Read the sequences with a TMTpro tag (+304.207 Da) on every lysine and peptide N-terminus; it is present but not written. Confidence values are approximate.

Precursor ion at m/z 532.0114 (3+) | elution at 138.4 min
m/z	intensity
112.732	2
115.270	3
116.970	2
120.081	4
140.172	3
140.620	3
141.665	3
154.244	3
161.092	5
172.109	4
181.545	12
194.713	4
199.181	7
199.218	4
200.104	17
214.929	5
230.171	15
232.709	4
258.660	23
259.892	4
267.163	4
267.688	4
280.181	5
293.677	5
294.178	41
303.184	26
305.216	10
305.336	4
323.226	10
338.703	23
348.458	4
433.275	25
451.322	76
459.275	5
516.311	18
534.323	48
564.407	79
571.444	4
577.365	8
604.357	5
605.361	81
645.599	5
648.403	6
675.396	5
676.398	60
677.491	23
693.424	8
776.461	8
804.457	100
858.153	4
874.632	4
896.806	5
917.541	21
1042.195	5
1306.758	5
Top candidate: QTAAQLILK
Reliability: secure
Alternatives: -
Monoisotopic mass: 1593.0111 Da; Share of listed intensity explained: 67%; Backbone bonds with an ion: 8 of 8; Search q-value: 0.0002; Source protein: Core histone macro-H2A.1 (Macroh2a1, Q9QZQ8); Organism: Mus musculus; Observed mass: 1593.012 Da; Order not shown by the fragments: none
Fragment annotation:
112.732	2	unassigned
115.270	3	unassigned
116.970	2	unassigned
120.081	4	unassigned
140.172	3	unassigned
140.620	3	unassigned
141.665	3	unassigned
154.244	3	unassigned
161.092	5	unassigned
172.109	4	int AQ-CO
181.545	12	unassigned
194.713	4	unassigned
199.181	7	unassigned
199.218	4	unassigned
200.104	17	int AQ
214.929	5	unassigned
230.171	15	unassigned
232.709	4	unassigned
258.660	23	unassigned
259.892	4	unassigned
267.163	4	unassigned
267.688	4	unassigned
280.181	5	unassigned
293.677	5	unassigned
294.178	41	unassigned
303.184	26	unassigned
305.216	10	whole tag
305.336	4	unassigned
323.226	10	unassigned
338.703	23	unassigned
348.458	4	unassigned
433.275	25	b1
451.322	76	y1
459.275	5	unassigned
516.311	18	b2-H2O
534.323	48	b2
564.407	79	y2
571.444	4	unassigned
577.365	8	a3
604.357	5	unassigned
605.361	81	b3
645.599	5	unassigned
648.403	6	a4
675.396	5	unassigned
676.398	60	b4
677.491	23	y3
693.424	8	unassigned
776.461	8	a5
804.457	100	b5
858.153	4	unassigned
874.632	4	unassigned
896.806	5	unassigned
917.541	21	b6
1042.195	5	unassigned
1306.758	5	unassigned

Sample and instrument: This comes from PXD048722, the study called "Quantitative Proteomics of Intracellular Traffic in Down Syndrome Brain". The sample was taken from Mus musculus. The study asks whether chronic fluoxetine treatment in young adulthood changes the synaptic proteome of the cerebral cortex in the Ts65Dn Down syndrome mouse model compared with euploid littermates. Male trisomic and euploid mice received fluoxetine or water from 28 to 88 days of age (4 per group), and synaptic fractions were compared by multiplexed quantitative proteomics. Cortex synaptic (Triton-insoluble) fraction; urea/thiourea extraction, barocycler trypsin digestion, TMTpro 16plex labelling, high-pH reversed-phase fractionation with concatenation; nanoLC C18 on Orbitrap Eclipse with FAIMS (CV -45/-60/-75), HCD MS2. Sample details: strain: Ts65Dn x B6C3F1 offspring; material: cerebral cortex synaptic fraction; extract: Triton-insoluble synaptic fraction. Proteins were subjected to digestion with trypsin.